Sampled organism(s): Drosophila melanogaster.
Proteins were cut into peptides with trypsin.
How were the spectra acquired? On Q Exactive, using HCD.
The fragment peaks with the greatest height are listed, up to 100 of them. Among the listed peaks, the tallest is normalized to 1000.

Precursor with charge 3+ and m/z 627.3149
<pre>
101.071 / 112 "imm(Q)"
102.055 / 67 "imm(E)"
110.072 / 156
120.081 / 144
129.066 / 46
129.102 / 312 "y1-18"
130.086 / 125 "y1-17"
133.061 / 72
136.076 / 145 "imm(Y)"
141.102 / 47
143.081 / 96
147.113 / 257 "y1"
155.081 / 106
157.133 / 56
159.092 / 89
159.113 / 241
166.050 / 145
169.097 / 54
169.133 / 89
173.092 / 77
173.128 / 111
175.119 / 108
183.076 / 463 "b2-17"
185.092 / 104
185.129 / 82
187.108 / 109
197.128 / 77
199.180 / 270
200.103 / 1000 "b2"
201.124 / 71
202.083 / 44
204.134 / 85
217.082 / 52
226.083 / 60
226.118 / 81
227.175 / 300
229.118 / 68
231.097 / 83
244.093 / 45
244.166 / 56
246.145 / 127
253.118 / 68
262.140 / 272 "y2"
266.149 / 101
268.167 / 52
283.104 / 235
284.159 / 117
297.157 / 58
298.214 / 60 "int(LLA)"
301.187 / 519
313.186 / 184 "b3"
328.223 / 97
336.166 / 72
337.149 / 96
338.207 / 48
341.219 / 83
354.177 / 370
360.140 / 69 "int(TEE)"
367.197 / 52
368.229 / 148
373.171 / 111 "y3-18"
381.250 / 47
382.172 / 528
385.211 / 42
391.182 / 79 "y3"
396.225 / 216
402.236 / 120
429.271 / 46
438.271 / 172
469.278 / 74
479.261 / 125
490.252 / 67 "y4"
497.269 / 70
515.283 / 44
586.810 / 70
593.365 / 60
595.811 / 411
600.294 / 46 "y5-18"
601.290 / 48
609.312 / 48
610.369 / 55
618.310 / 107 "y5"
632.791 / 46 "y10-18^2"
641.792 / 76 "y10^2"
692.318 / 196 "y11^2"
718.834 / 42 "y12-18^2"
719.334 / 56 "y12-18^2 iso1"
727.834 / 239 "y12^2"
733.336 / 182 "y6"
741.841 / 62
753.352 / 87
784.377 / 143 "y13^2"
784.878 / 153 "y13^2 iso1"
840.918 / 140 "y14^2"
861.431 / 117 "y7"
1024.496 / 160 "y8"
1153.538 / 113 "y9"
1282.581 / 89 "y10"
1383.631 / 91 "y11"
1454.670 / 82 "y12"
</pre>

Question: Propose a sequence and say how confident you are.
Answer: AQLLATEEYKDQVEDK, probability 0.99

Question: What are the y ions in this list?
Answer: y1, y2, y3, y4, y5, y6, y7, y8, y9, y10, y11, y12, y13 and y14.